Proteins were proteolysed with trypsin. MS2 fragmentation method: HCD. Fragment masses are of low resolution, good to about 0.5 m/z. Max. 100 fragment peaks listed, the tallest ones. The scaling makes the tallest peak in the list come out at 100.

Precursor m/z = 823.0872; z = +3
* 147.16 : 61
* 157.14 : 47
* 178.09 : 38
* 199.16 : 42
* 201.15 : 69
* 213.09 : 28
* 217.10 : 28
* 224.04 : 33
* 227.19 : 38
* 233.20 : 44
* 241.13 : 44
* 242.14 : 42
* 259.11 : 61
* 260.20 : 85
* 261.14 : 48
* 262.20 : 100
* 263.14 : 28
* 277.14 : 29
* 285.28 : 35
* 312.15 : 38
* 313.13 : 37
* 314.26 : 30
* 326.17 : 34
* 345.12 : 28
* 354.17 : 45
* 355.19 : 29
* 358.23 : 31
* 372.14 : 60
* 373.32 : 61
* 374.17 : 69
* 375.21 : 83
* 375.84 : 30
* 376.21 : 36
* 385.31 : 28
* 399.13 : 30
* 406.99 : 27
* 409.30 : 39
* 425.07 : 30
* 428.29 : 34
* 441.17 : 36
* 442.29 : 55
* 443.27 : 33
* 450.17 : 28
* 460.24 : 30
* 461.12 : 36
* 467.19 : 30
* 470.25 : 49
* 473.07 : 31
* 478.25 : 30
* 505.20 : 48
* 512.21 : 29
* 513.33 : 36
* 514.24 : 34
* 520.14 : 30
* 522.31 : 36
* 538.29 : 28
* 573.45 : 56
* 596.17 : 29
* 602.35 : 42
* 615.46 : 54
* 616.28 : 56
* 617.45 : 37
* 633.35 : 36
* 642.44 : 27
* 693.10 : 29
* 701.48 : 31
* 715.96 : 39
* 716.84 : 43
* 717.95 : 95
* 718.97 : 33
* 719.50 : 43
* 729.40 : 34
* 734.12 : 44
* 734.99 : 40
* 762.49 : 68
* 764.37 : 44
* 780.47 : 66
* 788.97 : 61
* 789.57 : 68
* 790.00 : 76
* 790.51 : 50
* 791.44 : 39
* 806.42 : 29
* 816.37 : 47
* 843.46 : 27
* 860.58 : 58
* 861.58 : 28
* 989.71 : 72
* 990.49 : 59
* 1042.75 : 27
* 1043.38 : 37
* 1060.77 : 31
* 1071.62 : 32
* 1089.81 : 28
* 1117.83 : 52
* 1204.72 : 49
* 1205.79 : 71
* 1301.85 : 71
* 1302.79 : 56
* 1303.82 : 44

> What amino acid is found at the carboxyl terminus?
Lysine, symbol K.

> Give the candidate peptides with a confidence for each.
* EEIFNFLLC(+57.02)PSGAEASESLLLK 0.99

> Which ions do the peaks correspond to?
ion	m/z
y1	147.16
b2	259.11
y2	260.20
b3	372.14
y3	373.32
y5	573.45
b5	633.35
y13-H2O 2+	642.44
b6	780.47
y7	789.57
y8-NH3	843.46
y8	860.58
y8 iso1	861.58
y9	989.71
y10	1060.77
y12	1204.72